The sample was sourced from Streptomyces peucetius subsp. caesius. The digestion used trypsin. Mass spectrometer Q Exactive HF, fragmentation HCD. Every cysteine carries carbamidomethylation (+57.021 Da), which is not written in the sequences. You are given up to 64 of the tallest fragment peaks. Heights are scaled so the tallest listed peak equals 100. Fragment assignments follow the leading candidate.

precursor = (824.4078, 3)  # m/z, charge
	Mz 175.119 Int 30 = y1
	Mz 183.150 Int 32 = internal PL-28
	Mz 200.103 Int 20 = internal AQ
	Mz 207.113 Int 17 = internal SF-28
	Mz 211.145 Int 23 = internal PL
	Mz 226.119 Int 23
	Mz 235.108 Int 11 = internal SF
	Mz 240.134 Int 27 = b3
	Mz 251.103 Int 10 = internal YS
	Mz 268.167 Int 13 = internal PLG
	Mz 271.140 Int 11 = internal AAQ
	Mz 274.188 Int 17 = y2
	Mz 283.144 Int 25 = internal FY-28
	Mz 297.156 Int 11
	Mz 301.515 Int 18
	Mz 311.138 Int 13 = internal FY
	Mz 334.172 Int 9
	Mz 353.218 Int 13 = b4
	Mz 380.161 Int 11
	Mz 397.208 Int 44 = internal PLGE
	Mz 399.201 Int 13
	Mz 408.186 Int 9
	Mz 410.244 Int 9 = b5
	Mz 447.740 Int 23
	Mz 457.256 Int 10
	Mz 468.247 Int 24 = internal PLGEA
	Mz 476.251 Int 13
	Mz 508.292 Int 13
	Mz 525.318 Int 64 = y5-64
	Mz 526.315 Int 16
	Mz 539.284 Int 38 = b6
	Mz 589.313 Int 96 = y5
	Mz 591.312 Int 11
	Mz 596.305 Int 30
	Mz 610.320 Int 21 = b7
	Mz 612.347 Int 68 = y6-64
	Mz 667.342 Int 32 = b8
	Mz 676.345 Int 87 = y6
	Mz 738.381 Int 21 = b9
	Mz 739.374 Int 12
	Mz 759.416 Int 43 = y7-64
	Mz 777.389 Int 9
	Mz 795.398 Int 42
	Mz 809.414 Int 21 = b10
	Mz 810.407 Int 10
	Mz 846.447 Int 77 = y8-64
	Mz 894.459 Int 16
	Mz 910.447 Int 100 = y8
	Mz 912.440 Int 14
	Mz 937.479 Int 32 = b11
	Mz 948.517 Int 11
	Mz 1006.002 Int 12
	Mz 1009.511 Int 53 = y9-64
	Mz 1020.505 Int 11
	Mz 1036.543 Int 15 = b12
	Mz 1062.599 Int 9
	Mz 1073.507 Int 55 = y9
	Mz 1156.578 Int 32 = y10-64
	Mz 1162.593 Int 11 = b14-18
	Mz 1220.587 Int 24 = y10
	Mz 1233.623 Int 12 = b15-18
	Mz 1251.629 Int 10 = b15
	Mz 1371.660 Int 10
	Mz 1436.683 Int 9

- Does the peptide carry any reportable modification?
  Yes. What should be reported: oxidation on M23.

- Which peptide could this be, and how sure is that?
  AAPLGEAGAAQVGSAFYSFSPAM(+15.99)VR
Confidence: very high, 99%
Other candidates: none

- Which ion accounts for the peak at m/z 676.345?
  The peak at m/z 676.345 comes from y6, that is, the last 6 residues (SPAMVR), charge 1+.